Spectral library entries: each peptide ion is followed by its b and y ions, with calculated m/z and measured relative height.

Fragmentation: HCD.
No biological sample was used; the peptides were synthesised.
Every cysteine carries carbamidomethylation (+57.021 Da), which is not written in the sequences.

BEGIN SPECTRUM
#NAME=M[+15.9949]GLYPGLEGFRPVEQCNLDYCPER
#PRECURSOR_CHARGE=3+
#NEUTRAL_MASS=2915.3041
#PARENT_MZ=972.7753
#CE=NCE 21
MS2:
• 1218.56 / 100.0 [y20^2]
• 318.15 / 70.0 [b3]
• 481.21 / 45.0 [b4]
• 1300.09 / 25.0 [y21^2]
• 205.06 / 15.0 [b2]
• 724.31 / 5.0 [y5]
• 1020.46 / 5.0 [y16^2]
• 1084.98 / 5.0 [y17^2]
END SPECTRUM

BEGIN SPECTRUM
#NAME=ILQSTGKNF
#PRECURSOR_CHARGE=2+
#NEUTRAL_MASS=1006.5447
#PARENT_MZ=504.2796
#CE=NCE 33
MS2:
• 653.33 / 100.0 [y6]
• 227.18 / 88.0 [b2]
• 781.38 / 73.0 [y7]
• 465.25 / 56.0 [y4]
• 566.29 / 47.0 [y5]
• 894.47 / 37.0 [y8]
• 166.09 / 30.0 [y1]
• 280.13 / 28.0 [y2]
• 408.22 / 27.0 [y3]
• 842.47 / 16.0 [b8]
• 355.23 / 15.0 [b3]
• 391.20 / 9.0 [y7^2]
END SPECTRUM

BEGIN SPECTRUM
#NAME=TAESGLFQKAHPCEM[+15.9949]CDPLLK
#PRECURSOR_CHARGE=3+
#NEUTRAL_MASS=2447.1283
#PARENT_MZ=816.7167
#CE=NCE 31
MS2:
• 470.33 / 100.0 [y4]
• 173.09 / 64.0 [b2]
• 260.20 / 34.0 [y2]
• 147.11 / 26.0 [y1]
• 639.78 / 26.0 [y10^2]
• 945.44 / 24.0 [y15^2]
• 989.91 / 24.0 [b17^2]
• 302.13 / 20.0 [b3]
• 1278.55 / 20.0 [y10]
• 1170.59 / 18.0 [b11]
• 1074.01 / 15.0 [y18^2]
• 807.88 / 13.0 [y13^2]
• 1030.49 / 13.0 [y17^2]
• 1138.53 / 13.0 [y19^2]
• 871.90 / 8.0 [y14^2]
• 1021.47 / 8.0 [y8]
• 1033.53 / 8.0 [b10]
• 1094.98 / 5.0 [b19^2]
• 1415.61 / 5.0 [y11]
• 446.19 / 4.0 [b5]
• 559.27 / 4.0 [b6]
• 706.34 / 4.0 [b7]
• 745.39 / 4.0 [y6]
• 1001.98 / 4.0 [y16^2]
• 389.17 / 3.0 [b4]
• 892.43 / 3.0 [y7]
END SPECTRUM

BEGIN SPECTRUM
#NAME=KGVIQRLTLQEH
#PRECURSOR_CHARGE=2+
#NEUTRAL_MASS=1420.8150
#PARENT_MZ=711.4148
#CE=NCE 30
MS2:
• 156.08 / 100.0 [y1]
• 1266.75 / 40.9 [b11]
• 633.88 / 31.8 [b11^2]
• 1137.71 / 31.8 [b10]
• 285.12 / 18.2 [y2]
• 647.37 / 18.2 [y11^2]
• 569.36 / 13.6 [b10^2]
• 1009.65 / 13.6 [b9]
• 1024.55 / 13.6 [y8]
• 398.28 / 9.1 [b4]
• 413.18 / 9.1 [y3]
• 526.26 / 9.1 [y4]
• 285.19 / 4.5 [b3]
• 618.86 / 4.5 [y10^2]
• 627.31 / 4.5 [y5]
• 795.52 / 4.5 [b7]
• 1293.73 / 4.5 [y11]
END SPECTRUM

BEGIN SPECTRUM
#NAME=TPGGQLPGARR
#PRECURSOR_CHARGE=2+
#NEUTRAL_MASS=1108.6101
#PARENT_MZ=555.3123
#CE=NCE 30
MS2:
• 504.79 / 100.0 [y10^2]
• 456.26 / 73.0 [y9^2]
• 556.33 / 66.0 [y5]
• 175.12 / 63.0 [y1]
• 935.51 / 33.0 [b10]
• 554.29 / 18.0 [b6]
• 199.11 / 17.0 [b2]
• 441.21 / 14.0 [b5]
• 427.75 / 12.0 [y8^2]
• 669.42 / 11.0 [y6]
• 911.52 / 5.0 [y9]
• 256.13 / 4.0 [b3]
• 313.15 / 4.0 [b4]
END SPECTRUM

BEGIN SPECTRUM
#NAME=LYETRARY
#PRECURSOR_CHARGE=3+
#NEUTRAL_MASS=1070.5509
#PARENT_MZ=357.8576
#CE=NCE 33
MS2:
• 398.21 / 100.0 [y6^2]
• 479.74 / 57.0 [y7^2]
• 333.69 / 27.0 [y5^2]
• 182.08 / 8.0 [y1]
• 409.22 / 7.0 [y3]
• 338.18 / 3.0 [y2]
END SPECTRUM

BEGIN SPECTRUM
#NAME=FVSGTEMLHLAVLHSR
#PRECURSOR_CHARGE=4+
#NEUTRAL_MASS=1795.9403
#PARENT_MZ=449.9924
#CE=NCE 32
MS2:
• 682.40 / 100.0 [y6]
• 466.77 / 72.0 [y8^2]
• 795.48 / 70.0 [y7]
• 512.29 / 53.0 [y4]
• 399.21 / 51.0 [y3]
• 611.36 / 46.0 [y5]
• 653.36 / 43.0 [y11^2]
• 588.84 / 42.0 [y10^2]
• 732.39 / 39.0 [y13^2]
• 703.88 / 34.0 [y12^2]
• 932.54 / 33.0 [y8]
• 247.14 / 31.0 [b2]
• 523.32 / 26.0 [y9^2]
• 775.91 / 22.0 [y14^2]
• 262.15 / 21.0 [y2]
• 200.11 / 20.0 [y3^2]
• 469.59 / 11.0 [y12^3]
• 175.12 / 10.0 [y1]
• 398.25 / 9.0 [y7^2]
• 256.65 / 7.0 [y4^2]
• 1045.63 / 7.0 [y9]
• 306.18 / 6.0 [y5^2]
• 341.70 / 5.0 [y6^2]
• 311.52 / 3.0 [y8^3]
• 392.89 / 3.0 [y10^3]
• 488.60 / 3.0 [y13^3]
• 1176.67 / 3.0 [y10]
• 334.18 / 2.0 [b3]
• 435.91 / 2.0 [y11^3]
• 517.61 / 2.0 [y14^3]
END SPECTRUM

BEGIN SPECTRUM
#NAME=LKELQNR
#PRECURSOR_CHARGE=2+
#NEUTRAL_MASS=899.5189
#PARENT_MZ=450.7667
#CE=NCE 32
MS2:
• 659.35 / 100.0 [y5]
• 530.30 / 31.0 [y4]
• 394.22 / 23.0 [y6^2]
• 175.12 / 13.0 [y1]
• 787.44 / 12.0 [y6]
• 417.22 / 10.0 [y3]
• 242.19 / 7.0 [b2]
• 371.23 / 6.0 [b3]
• 289.16 / 3.0 [y2]
END SPECTRUM

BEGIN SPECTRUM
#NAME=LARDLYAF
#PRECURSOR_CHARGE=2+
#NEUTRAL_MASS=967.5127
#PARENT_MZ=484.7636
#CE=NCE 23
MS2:
• 803.44 / 100.0 [b7]
• 166.09 / 76.0 [y1]
• 732.40 / 76.0 [b6]
• 237.12 / 47.0 [y2]
• 402.22 / 12.0 [b7^2]
• 569.34 / 9.0 [b5]
• 366.71 / 6.0 [b6^2]
• 400.19 / 3.0 [y3]
• 784.40 / 3.0 [y6]
• 456.26 / 2.0 [b4]
• 855.44 / 2.0 [y7]
• 185.13 / 1.0 [b2]
• 341.23 / 1.0 [b3]
END SPECTRUM

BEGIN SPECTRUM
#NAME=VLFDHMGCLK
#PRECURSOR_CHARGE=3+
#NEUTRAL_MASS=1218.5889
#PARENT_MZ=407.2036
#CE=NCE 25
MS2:
• 504.23 / 100.0 [y8^2]
• 560.77 / 77.0 [y9^2]
• 373.18 / 41.0 [y6^2]
• 430.69 / 22.0 [y7^2]
• 608.29 / 18.0 [y5]
• 477.25 / 16.0 [y4]
• 213.16 / 11.0 [b2]
• 860.38 / 11.0 [y7]
• 745.35 / 10.0 [y6]
• 147.11 / 9.0 [y1]
• 260.20 / 3.0 [y2]
• 1007.44 / 2.0 [y8]
• 420.23 / 1.0 [y3]
END SPECTRUM

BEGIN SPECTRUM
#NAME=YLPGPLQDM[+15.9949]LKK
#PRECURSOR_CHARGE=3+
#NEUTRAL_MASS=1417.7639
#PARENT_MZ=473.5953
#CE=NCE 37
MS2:
• 147.11 / 100.0 [y1]
• 494.78 / 88.0 [y8^2]
• 778.41 / 88.0 [y6]
• 523.29 / 76.0 [y9^2]
• 275.21 / 74.0 [y2]
• 571.82 / 74.0 [y10^2]
• 650.35 / 69.0 [y5]
• 277.15 / 61.0 [b2]
• 891.50 / 57.0 [y7]
• 1045.57 / 45.0 [y9]
• 535.33 / 44.0 [y4]
• 268.17 / 29.0 [y4^2]
• 388.29 / 28.0 [y3]
• 988.55 / 23.0 [y8]
• 446.25 / 11.0 [y7^2]
• 431.23 / 8.0 [b4]
• 389.71 / 4.0 [y6^2]
• 528.28 / 3.0 [b5]
END SPECTRUM

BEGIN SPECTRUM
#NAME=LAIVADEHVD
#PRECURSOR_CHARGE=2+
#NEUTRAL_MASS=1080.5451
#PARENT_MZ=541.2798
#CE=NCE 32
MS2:
• 685.28 / 100.0 [y6]
• 185.13 / 93.0 [b2]
• 784.35 / 86.0 [y7]
• 298.21 / 44.0 [b3]
• 897.43 / 38.0 [y8]
• 370.17 / 33.0 [y3]
• 499.21 / 21.0 [y4]
• 614.24 / 21.0 [y5]
• 968.47 / 19.0 [y9]
• 397.28 / 5.0 [b4]
• 134.04 / 3.0 [y1]
• 449.22 / 3.0 [y8^2]
• 233.11 / 2.0 [y2]
• 392.68 / 2.0 [y7^2]
END SPECTRUM

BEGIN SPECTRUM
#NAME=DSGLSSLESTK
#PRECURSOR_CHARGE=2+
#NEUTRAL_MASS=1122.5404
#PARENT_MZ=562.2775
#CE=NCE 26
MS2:
• 751.38 / 100.0 [y7]
• 921.49 / 29.0 [y9]
• 664.35 / 23.0 [y6]
• 260.09 / 20.0 [b3]
• 203.07 / 13.0 [b2]
• 373.17 / 11.0 [b4]
• 864.47 / 10.0 [y8]
• 335.19 / 8.0 [y3]
• 577.32 / 7.0 [y5]
• 464.24 / 6.0 [y4]
• 460.20 / 4.0 [b5]
• 147.11 / 2.0 [y1]
• 248.16 / 2.0 [y2]
• 504.76 / 2.0 [y10^2]
• 432.74 / 1.0 [y8^2]
END SPECTRUM

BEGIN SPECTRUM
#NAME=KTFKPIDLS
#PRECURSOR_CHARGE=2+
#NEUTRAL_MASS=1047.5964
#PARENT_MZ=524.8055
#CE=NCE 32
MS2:
• 544.30 / 100.0 [y5]
• 830.48 / 74.4 [b7]
• 415.74 / 64.1 [b7^2]
• 920.51 / 48.7 [y8]
• 505.31 / 46.2 [b4]
• 819.46 / 43.6 [y7]
• 715.45 / 38.5 [b6]
• 472.28 / 30.8 [b8^2]
• 219.13 / 28.2 [y2]
• 106.05 / 23.1 [y1]
• 672.39 / 18.0 [y6]
• 230.15 / 15.4 [b2]
• 377.22 / 15.4 [b3]
• 943.56 / 10.3 [b8]
END SPECTRUM